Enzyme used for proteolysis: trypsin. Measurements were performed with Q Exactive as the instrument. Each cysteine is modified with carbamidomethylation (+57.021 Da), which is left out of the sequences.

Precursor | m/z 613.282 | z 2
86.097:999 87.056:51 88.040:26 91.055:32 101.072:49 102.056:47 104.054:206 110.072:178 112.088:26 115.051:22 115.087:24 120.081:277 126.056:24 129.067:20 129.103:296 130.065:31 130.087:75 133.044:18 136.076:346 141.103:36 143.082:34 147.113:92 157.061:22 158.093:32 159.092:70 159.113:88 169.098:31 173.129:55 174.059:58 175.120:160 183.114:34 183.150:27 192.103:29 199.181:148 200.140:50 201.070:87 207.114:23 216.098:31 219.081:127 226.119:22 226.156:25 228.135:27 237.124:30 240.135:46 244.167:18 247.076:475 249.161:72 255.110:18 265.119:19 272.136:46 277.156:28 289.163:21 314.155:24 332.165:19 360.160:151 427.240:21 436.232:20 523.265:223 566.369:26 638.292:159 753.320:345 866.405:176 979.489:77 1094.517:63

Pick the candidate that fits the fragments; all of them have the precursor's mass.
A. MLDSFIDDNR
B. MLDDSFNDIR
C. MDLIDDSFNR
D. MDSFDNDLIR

C = MDLIDDSFNR. Matched ions (b and y): 5 for A, 4 for B, 11 for C and 4 for D.

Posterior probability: 99%
Fragment ions: y1+ 175.120, y2+ 289.163, y3+ 436.232, y4+ 523.265, y5+ 638.292, y6+ 753.320, y7+ 866.405, y8+ 979.489, y9+ 1094.517, b2+ 247.076, b3+ 360.160, y1-NH3+ 158.093, y2-NH3+ 272.136, a2+ 219.081, a3+ 332.165, imm. L/I 86.097, imm. N 87.056, imm. D 88.040, imm. M 104.054, imm. R-NH3 112.088, imm. F 120.081